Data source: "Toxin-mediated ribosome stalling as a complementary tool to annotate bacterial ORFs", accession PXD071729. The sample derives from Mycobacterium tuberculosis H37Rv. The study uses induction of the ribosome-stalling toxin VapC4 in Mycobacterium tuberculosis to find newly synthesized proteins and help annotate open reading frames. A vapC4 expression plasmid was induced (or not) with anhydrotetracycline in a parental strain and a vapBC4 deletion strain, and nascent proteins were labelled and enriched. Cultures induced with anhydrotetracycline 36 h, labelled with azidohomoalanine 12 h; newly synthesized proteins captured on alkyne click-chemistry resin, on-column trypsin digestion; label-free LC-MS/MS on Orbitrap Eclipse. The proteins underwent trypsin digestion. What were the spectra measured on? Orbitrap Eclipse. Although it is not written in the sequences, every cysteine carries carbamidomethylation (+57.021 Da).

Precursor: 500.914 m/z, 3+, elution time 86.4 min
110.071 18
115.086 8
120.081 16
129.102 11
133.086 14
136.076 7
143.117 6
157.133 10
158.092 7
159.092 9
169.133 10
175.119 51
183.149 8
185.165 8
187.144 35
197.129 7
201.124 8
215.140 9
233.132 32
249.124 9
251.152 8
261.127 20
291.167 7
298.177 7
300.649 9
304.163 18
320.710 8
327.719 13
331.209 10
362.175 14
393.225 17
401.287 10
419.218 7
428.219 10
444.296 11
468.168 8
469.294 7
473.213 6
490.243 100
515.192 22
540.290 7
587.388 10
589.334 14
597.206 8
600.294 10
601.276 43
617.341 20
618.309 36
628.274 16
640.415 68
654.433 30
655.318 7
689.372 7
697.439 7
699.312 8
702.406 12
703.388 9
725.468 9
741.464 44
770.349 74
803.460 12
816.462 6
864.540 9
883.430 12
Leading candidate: AAIHFDDLQWER - 99%
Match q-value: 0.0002
Peak labels: 175.119 [y1], 304.163 [y2], 490.243 [y3], 618.309 [y4], 393.225 [b4], 540.290 [b5], 655.318 [b6], 770.349 [b7], 883.430 [b8], 158.092 [y1-17], 473.213 [y3-17], 600.294 [y4-18], 601.276 [y4-17], 300.649 [y4-18^2], 115.086 [a2], 251.152 [internal IH], 515.192 [internal HFDD], 110.071 [immonium H], 120.081 [immonium F], 159.092 [immonium W]